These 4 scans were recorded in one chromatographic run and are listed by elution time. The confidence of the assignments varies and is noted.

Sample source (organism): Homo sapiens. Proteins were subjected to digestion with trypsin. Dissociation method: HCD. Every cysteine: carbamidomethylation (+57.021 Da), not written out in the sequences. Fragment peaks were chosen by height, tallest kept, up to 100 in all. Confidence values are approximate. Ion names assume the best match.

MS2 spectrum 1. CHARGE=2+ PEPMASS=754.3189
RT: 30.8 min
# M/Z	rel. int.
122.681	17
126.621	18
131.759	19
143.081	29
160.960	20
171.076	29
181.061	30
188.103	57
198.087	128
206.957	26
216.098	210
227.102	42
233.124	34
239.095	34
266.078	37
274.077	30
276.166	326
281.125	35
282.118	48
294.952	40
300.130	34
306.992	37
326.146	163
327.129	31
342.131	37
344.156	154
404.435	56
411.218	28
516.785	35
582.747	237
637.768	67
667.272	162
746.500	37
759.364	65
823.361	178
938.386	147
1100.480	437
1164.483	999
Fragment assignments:
188.103: a2
198.087: b2-H2O
216.098: b2
227.102: internal PE
276.166: y2
326.146: b3-H2O
327.129: b3-NH3
342.131: internal PED
344.156: b3
582.747: y10(2+)
637.768: y11-H2O(2+)
667.272: y5
759.364: y7-CH4SO
823.361: y7
938.386: y8
1100.480: y10-CH4SO
1164.483: y10
Peptide call: NTQPEDGVEM[+15.9949]DTR [firm]
Molecular formula: C58H94N18O27S

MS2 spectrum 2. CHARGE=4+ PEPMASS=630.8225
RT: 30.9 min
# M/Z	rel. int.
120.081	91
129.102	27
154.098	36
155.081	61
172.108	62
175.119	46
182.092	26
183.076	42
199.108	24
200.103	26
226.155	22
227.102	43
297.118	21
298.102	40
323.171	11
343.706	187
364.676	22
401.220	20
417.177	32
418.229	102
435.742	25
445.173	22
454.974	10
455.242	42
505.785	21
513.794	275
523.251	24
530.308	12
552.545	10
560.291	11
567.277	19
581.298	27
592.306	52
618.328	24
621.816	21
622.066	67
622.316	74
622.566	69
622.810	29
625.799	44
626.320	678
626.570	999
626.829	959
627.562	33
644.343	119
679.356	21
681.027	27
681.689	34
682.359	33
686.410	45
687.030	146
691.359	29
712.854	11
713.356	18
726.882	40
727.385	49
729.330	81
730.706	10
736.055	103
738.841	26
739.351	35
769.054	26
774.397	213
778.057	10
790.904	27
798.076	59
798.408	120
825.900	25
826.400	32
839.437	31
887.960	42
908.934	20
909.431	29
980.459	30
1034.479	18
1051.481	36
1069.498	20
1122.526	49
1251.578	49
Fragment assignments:
120.081: imm(F)
155.081: internal PG
172.108: a2
175.119: y1
182.092: b2-H2O
183.076: b2-NH3
199.108: internal EP-CO
200.103: b2
226.155: internal PK
227.102: internal EP
297.118: b3-H2O
298.102: b3-NH3
323.171: internal PPGA
343.706: y6(2+)
364.676: b6-H2O(2+)
401.220: y7(2+)
418.229: y11(3+)
445.173: b4-NH3
513.794: y9(2+)
523.251: internal PPGAAE
567.277: internal PEPKD
592.306: y17(3+)
618.328: y11-NH3(2+)
625.799: b12-H2O(2+)
626.320: precursor-H2O(4+)
626.570: precursor-NH3(4+)
644.343: y18(3+)
682.359: y12-H2O(2+)
686.410: y6
687.030: y19(3+)
691.359: y12(2+)
726.882: y13(2+)
727.385: y13(2+) 13C
729.330: b6-NH3
736.055: y20(3+)
738.841: b14-H2O(2+)
774.397: y21(3+)
790.904: y15(2+)
798.076: y22(3+)
798.408: y22(3+) 13C
839.437: y16(2+)
887.960: y17(2+)
908.934: b17-H2O(2+)
909.431: b17-NH3(2+)
980.459: b9-NH3
1122.526: b11-NH3
1251.578: b12-NH3
Peptide call: QADFQRPPGAAEPEPKDGGLQRR [firm]
Molecular formula: C107H170N36O35

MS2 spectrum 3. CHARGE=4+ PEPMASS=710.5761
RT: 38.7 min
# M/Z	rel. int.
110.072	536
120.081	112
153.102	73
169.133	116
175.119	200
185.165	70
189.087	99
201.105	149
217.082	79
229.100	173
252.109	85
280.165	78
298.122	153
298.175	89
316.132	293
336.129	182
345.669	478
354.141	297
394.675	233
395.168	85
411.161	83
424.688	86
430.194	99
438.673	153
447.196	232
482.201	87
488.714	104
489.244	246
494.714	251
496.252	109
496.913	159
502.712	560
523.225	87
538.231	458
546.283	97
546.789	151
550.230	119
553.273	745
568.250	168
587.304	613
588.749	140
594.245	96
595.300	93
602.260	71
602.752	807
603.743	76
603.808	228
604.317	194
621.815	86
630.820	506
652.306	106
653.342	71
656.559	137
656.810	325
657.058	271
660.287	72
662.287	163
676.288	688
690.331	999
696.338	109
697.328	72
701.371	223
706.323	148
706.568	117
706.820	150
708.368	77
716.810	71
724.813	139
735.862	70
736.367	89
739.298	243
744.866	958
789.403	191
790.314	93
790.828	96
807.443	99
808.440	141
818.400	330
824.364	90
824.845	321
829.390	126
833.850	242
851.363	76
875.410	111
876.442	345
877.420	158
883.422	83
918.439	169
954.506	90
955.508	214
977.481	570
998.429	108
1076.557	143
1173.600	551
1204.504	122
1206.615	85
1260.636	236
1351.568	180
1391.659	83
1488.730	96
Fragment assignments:
110.072: imm(H)
120.081: imm(F)
175.119: y1
189.087: a2
201.105: internal PM-CO
217.082: b2
229.100: internal PM
252.109: internal HGG
280.165: internal PVT-H2O
298.122: internal PMS-H2O
298.175: internal PVT
316.132: internal PMS
336.129: b3-H2O
345.669: y6(2+)
354.141: b3
395.168: internal QQ[+0.9840]H
411.161: b4
482.201: b5
489.244: y9(2+)
496.252: y4
496.913: y14(3+)
502.712: b9(2+)
523.225: internal QQ[+0.9840]HQ
538.231: b10(2+)
553.273: y5
587.304: y11(2+)
594.245: b11-NH3(2+)
602.752: b11(2+)
621.815: y12-H2O(2+)
630.820: y12(2+)
656.559: y24(4+)
656.810: y24(4+) 13C
657.058: y24(4+) 13C2
676.288: b12(2+)
690.331: y6
696.338: y13(2+)
706.323: precursor-NH3(4+)
706.568: precursor-NH3(4+) 13C
706.820: precursor-NH3(4+) 13C2
724.813: b13(2+)
735.862: y14-H2O(2+)
736.367: y14-H2O(2+) 13C
739.298: b7
744.866: y14(2+)
789.403: y7
818.400: y15(2+)
824.845: b15-H2O(2+)
829.390: y23(3+)
833.850: b15(2+)
918.439: y17(2+)
977.481: y9
1076.557: y10
1173.600: y11
1204.504: b11
1260.636: y12
1351.568: b12
1488.730: y14
Peptide call: SEHGAQQ[+0.9840]HQAEFPMSPVTSVHGGTYR [tentative] / SEHGAQ[+0.9840]QHQAEFPMSPVTSVHGGTYR [tentative]
Localization is not certain.

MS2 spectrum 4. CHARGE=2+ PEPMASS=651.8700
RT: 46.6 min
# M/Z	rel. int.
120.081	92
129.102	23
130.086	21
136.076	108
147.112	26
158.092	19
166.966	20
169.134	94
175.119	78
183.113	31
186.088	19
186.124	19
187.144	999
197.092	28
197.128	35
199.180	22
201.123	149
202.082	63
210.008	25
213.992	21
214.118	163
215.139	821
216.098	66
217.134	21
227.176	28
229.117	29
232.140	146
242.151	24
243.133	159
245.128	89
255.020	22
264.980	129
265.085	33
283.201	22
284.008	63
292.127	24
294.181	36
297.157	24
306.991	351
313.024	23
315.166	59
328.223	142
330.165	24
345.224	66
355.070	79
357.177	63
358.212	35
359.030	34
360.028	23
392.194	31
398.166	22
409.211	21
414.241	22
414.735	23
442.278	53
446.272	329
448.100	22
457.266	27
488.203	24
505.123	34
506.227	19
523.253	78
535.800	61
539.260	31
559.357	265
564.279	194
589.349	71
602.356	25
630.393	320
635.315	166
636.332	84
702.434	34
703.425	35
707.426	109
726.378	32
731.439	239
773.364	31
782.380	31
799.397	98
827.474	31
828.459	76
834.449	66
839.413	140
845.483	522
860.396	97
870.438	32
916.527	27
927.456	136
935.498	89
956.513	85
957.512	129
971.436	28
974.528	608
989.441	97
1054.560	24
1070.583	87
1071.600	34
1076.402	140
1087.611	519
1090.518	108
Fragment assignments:
158.092: y1-NH3
175.119: y1
187.144: a2
197.128: b2-H2O
199.180: internal LL-CO
215.139: b2
216.098: internal NT
227.176: internal LL
232.140: y2
243.133: internal LE
328.223: b3
345.224: y3
357.177: internal LEN
414.241: y8-H2O(2+)
414.735: y8-NH3(2+)
446.272: y4
457.266: b4
535.800: y10-NH3(2+)
559.357: y5
630.393: y6
731.439: y7
827.474: y8-H2O
828.459: y8-NH3
845.483: y8
956.513: y9-H2O
957.512: y9-H2O 13C
974.528: y9
1070.583: y10-NH3
1087.611: y10
Peptide call: TLLENTAITIGR picked at isotope +1 [good]
Molecular formula: C56H100N16O19